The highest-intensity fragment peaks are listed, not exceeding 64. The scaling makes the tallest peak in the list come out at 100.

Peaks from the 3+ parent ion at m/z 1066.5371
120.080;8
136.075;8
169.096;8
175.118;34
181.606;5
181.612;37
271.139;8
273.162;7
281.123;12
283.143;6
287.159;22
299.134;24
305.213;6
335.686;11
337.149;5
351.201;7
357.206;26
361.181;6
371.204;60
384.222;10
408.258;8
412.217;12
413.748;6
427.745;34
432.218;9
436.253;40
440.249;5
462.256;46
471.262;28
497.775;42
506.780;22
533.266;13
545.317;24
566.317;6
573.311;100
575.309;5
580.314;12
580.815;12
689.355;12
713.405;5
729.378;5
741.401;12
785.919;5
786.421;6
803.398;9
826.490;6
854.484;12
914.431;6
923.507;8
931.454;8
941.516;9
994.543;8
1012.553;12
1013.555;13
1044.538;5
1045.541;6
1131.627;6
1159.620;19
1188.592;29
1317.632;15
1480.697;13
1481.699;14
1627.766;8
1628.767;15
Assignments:
  175.118 y1
  361.181 y3
  432.218 y4
  533.266 y5
  689.355 y7
  803.398 y8
  931.454 y9
  1044.538 y10
  1188.592 y12
  1317.632 y13
  1480.697 y14
  1627.766 y15
  436.253 b1
  573.311 b2
  287.159 b2^2
  335.686 b3^2
  741.401 b4
  371.204 b4^2
  854.484 b5
  427.745 b5^2
  941.516 b6
  471.262 b6^2
  1012.553 b7
  506.780 b7^2
  1159.620 b8
  580.314 b8^2
  729.378 b11^2
  785.919 b12^2
  914.431 y9-NH3
  923.507 b6-H2O
  462.256 b6-H2O^2
  994.543 b7-H2O
  497.775 b7-H2O^2
  408.258 a1
  545.317 a2
  713.405 a4
  826.490 a5
  1131.627 a8
  169.096 int PA
  271.139 int NGV
  281.123 int PSN-H2O
  299.134 int PSN
  412.217 int PSNI
  440.249 int PALSA
  120.080 immonium F
  136.075 immonium Y
  305.213 intact tag
  580.815 b8^2 13C
  786.421 b12^2 13C
  1013.555 b7 13C
  1045.541 y10 13C
  1481.699 y14 13C
  1628.767 y15 13C
Likeliest peptide: [TMTpro]-MHPALSAFPSNIFYEGSLQNGVTAADR, 0.99
Mods: a TMTpro tag on the N-terminus | Precursor mass error: -1.3 ppm | Intensity explained: 88% | Bonds covered: 21 of 26 | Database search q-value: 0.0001

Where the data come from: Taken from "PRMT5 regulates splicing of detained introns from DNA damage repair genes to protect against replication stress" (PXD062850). Sample origin: Homo sapiens. The study asks why Merkel cell carcinoma cells are sensitive to PRMT5 inhibition. Cells were treated with a PRMT5 inhibitor for 4, 8 or 12 days and profiled by multiplexed TMT proteomics, alongside CRISPR screening and transcriptome analysis of detained intron splicing. Protease used: trypsin. Fragmentation was carried out by HCD, with Orbitrap Eclipse as the instrument.